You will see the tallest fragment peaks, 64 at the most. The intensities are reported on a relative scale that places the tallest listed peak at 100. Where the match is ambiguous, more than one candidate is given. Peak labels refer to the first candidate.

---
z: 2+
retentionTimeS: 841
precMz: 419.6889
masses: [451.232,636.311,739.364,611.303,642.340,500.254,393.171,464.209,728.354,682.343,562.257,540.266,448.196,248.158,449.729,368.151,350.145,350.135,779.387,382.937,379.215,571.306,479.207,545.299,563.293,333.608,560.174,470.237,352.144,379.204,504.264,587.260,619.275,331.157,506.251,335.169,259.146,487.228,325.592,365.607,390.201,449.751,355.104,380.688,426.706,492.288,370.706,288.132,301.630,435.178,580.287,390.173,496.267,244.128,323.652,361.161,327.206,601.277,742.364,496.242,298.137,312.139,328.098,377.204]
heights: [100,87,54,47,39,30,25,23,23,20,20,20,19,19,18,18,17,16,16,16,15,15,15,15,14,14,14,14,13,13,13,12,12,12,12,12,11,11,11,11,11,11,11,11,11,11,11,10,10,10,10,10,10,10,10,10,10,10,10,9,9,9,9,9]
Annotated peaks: y3 (451.232), y5 (636.311), y4-NH3 (562.257), y5-NH3 (619.275)
Proposed peptide: DSGQFER 0.85
PTMs: none; Molecular formula: C34H51N11O14; Precursor error: +1.8 ppm; Matched intensity: 19%; Backbone bonds with an ion: 2 of 6; Species: Caulobacter vibrioides; Precursor neutral mass: 837.363 Da; Order not fixed by the main ion series: D1-S2, G3-Q4, F5-R7
Apparently also in the isolation window: VGAAYETK (2+, m/z 419.72): y2 (248.158), y3 (377.204), y4 (540.266), y5 (611.303), y6 (682.343), y7 (739.364)

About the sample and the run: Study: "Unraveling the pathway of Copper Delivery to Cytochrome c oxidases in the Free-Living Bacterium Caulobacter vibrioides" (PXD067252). This sample is of Caulobacter vibrioides NA1000 origin. Sample conditions: strain: NA1000; material: whole cells. The protease here was trypsin. Instrument = timsTOF Pro.